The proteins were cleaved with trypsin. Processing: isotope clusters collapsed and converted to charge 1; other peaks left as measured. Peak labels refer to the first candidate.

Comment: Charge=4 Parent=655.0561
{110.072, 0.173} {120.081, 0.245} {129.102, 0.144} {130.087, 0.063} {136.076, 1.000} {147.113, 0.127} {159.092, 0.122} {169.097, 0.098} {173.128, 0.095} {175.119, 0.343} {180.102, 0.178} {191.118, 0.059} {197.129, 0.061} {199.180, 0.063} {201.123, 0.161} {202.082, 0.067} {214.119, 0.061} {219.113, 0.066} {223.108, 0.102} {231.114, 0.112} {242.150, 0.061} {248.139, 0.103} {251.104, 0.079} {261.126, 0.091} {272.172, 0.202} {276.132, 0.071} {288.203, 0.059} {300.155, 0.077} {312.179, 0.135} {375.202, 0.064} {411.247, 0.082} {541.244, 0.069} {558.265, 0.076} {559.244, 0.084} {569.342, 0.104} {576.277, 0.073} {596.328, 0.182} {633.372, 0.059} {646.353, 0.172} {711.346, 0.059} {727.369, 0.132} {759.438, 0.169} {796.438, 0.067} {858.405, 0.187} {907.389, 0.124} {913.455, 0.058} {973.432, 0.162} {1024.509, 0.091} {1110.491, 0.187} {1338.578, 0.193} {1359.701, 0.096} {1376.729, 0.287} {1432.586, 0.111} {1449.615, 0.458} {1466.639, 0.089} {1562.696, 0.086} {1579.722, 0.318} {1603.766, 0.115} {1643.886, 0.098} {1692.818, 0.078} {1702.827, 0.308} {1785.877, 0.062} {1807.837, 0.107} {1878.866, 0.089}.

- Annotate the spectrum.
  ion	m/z
y1	175.119
y2	312.179
y3	411.247
y5	596.328
y6	727.369
y7	858.405
y8	973.432
y9	1110.491
y11	1338.578
y12	1466.639
y13	1579.722
y14	1692.818
y15	1807.837
y16	1878.866
b2	276.132
b3	375.202
b5	576.277
y12-NH3	1449.615
y13-NH3	1562.696
b5-H2O	558.265
b5-NH3	559.244
b8-H2O	907.389
a2	248.139
int(NS)	202.082
int(VN)	214.119
int(SY-CO)	223.108
int(IQ)	242.150
int(SY)	251.104
int(ADI)	300.155
imm. H	110.072
imm. F	120.081
imm. Y	136.076

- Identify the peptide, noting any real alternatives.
  QFVNSYADIIQNNHDMMGQVHR
Reliability: confident, 99%
Other contenders: none found

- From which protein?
  SFRICE_017571 (SFRICE_017571, A0A2H1X2F4, Spodoptera frugiperda), residues 236 to 257 (other genes whose proteins hold it: 1).

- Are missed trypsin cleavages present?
  Zero missed sites.

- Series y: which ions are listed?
  y1, y2, y3, y5, y6, y7, y8, y9, y11, y12, y13, y14, y15 and y16.

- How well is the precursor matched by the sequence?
  With a calculated m/z of 655.0563, the error comes to -0.3 ppm.